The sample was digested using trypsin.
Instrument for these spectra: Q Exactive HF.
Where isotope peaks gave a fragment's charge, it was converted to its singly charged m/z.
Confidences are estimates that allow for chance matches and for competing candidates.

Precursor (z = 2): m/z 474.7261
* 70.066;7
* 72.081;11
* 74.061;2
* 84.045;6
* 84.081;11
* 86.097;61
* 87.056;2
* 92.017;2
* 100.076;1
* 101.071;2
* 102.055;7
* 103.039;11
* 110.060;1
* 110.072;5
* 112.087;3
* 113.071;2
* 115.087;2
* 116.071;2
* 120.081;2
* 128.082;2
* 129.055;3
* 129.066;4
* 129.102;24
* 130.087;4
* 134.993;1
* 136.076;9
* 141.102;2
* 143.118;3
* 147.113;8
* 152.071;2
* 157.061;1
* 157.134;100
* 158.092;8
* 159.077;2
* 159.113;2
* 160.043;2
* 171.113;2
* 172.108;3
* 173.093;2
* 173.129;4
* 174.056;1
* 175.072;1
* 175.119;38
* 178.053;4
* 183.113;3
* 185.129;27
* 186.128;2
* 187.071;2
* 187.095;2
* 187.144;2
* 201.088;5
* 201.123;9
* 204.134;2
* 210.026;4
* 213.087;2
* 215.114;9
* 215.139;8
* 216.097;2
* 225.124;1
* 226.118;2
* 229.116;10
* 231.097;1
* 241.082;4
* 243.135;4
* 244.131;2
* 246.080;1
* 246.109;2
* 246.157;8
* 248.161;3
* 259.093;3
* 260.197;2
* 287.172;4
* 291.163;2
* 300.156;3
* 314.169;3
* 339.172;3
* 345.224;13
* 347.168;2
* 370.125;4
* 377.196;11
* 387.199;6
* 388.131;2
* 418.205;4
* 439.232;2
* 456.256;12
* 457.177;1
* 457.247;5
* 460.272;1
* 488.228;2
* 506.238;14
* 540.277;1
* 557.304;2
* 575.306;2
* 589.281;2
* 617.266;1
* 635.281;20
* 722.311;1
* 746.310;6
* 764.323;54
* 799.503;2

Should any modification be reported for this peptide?
Nope.

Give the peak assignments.
175.12,y1 +R
246.16,y2 +A
377.20,y3 +M
506.24,y4 +E
635.28,y5 +E
764.32,y6 +E
185.13,b2 +AI
314.17,b3 +E
158.09,y1-17
488.23,y4-18
617.27,y5-18
746.31,y6-18
157.13,a2
215.14,IE-28 internal
225.12,IE-18 internal
231.10,EE-28 internal
241.08,EE-18 internal
243.14,IE internal
259.09,EE internal
84.05,Imm-E-18
86.10,Imm-L/I
102.06,Imm-E
112.09,Imm-R-17

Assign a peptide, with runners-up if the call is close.
AIEEEMAR 99%

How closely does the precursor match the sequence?
We calculate m/z 474.7264, so the error is -0.6 ppm.

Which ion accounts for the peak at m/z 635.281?
Assignment for m/z 635.281: y5, i.e. the last 5 residues (EEMAR), charge 1+.

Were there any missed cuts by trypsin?
Zero missed sites.

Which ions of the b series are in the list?
b2 and b3.